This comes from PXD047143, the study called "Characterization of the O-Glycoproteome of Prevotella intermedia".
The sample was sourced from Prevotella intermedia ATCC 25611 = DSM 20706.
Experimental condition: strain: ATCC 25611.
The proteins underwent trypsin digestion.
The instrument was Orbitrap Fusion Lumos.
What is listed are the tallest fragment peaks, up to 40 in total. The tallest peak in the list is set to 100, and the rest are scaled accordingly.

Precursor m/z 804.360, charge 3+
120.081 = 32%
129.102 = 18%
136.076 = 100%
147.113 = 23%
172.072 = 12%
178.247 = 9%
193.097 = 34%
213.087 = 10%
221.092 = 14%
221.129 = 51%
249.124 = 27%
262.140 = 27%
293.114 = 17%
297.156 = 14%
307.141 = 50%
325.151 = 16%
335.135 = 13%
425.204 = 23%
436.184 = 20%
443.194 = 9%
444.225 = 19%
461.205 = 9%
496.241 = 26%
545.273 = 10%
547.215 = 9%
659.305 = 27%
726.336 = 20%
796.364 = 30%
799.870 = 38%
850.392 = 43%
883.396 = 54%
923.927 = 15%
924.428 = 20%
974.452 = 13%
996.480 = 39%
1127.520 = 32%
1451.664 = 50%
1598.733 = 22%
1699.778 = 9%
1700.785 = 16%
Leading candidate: GGGYETFTFGD(-h2o)GLMLSHYAYDK (0.85)
PTMs: dehydration on D11; Calculated monoisotopic mass: 2410.0576 Da; Explained intensity: 90%; Cleavages seen: 16 of 21
Peaks accounted for:
F immonium	120.081
y1-H2O	129.102
Y immonium	136.076
y1	147.113
b3	172.072
internal GY-CO	193.097
internal GY	221.092
internal TF-CO	221.129
internal TF	249.124
y2	262.140
internal YE	293.114
a4	307.141
internal GD(-h2o)GL	325.151
b4	335.135
y3	425.204
y4	496.241
b6-H2O	547.215
y5	659.305
y13 2+	726.336
y6	796.364
y14 2+	799.870
y15 2+	850.392
y7	883.396
y16 2+	923.927
y16 2+ iso1	924.428
y17 2+	974.452
y8	996.480
y9	1127.520
y13	1451.664
y14	1598.733
y15	1699.778
y15 iso1	1700.785